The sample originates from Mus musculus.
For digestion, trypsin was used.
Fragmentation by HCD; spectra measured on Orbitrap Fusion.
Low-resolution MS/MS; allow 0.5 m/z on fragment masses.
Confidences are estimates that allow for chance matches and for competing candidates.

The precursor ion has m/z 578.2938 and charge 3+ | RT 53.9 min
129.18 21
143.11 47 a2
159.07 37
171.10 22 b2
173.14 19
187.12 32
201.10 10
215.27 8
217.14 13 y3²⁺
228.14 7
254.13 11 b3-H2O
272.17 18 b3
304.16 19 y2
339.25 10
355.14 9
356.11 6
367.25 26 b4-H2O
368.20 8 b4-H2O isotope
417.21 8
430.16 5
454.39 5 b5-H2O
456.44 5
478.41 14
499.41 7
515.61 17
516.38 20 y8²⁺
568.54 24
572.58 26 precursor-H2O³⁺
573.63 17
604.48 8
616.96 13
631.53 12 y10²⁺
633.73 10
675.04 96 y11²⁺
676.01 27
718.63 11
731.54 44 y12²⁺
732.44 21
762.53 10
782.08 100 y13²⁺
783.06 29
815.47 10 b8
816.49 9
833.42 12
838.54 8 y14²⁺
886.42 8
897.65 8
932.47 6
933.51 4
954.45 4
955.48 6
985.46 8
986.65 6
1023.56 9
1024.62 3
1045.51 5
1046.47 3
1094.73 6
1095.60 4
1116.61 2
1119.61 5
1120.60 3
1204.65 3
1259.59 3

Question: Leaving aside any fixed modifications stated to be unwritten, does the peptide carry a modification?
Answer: No modification to report.

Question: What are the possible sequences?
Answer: GLTLSDDLERTVEER [secure, 99%]

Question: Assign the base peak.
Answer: m/z 782.08 is labelled y13²⁺, which refers to the last 13 residues (TLSDDLERTVEER), charge 2+.

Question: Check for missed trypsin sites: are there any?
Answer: The enzyme failed to cut after R10, giving a count of 1.

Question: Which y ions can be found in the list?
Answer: y2, y3, y8, y10, y11, y12, y13 and y14.

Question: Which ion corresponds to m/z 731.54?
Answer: The m/z 731.54 peak is y12²⁺, meaning the last 12 residues (LSDDLERTVEER), charge 2+.